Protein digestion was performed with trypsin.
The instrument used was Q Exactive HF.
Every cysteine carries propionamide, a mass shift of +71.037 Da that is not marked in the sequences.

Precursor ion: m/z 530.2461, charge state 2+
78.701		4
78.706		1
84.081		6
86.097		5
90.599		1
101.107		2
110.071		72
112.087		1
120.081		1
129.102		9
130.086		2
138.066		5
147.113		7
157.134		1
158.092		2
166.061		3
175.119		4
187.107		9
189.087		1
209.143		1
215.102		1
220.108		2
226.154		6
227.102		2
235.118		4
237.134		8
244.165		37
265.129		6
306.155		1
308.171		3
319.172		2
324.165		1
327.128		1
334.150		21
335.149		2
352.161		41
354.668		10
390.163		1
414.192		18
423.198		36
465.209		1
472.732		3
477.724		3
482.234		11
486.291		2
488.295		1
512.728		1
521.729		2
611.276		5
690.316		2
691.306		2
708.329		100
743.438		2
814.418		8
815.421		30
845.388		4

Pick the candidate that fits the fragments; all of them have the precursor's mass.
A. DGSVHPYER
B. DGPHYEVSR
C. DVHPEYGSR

Chosen: C (DVHPEYGSR). A count of matched b and y ions gives 2 for A, 2 for B and 11 for C.

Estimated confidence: 99%
Assignments: y6 708.33; H immonium 110.07; b3 352.16; y7(2+) 423.20; b3-18 334.15; y7-18(2+) 414.19; y4 482.23; y6(2+) 354.67; a2 187.11; int(VH) 237.13; y5 611.28; y1 175.12; y7 845.39; int(HP) 235.12; y8(2+) 472.73; y6-17 691.31; y6-18 690.32; int(PE) 227.10; p-17(2+) 521.73; y1-17 158.09; y3 319.17; a3 324.17; R-17 immonium 112.09; y4-17 465.21; b2 215.10; int(PEY) 390.16